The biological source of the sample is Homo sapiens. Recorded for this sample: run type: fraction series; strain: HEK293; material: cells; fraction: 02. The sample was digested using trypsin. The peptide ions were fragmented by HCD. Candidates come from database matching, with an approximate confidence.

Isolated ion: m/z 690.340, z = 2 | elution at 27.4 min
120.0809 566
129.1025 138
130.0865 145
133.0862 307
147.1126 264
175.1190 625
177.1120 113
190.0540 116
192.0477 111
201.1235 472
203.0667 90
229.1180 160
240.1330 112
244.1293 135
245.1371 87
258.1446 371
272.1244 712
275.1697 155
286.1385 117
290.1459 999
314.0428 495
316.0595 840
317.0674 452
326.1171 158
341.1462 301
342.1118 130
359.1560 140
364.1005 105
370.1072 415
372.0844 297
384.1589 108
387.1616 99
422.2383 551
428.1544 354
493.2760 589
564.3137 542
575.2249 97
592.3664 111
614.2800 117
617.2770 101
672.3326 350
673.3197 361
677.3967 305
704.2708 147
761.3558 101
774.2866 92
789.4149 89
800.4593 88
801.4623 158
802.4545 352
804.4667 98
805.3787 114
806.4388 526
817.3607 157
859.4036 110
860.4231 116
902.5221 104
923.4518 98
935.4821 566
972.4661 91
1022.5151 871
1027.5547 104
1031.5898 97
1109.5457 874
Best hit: (ac)-DLSSEELAAFQK (0.99)
PTMs: acetylation on the N-terminus; Theoretical neutral mass: 1378.6616 Da; Bond coverage: 10 of 11; Protein: Large ribosomal subunit protein uL11m (MRPL11, Q9Y3B7); Residues: 158-169; Measured neutral mass: 1378.665 Da; Order not fixed by the main ion series: D1-L2
Ions assigned: {"imm(F)": 120.0809, "y1-H2O": 129.1025, "y1-NH3": 130.0865, "y1": 147.1126, "y2-NH3": 258.1446, "y2": 275.1697, "y3": 422.2383, "y4": 493.2760, "y5": 564.3137, "y6": 677.3967, "y7-NH3": 789.4149, "y7": 806.4388, "y8": 935.4821, "y9": 1022.5151, "y10": 1109.5457}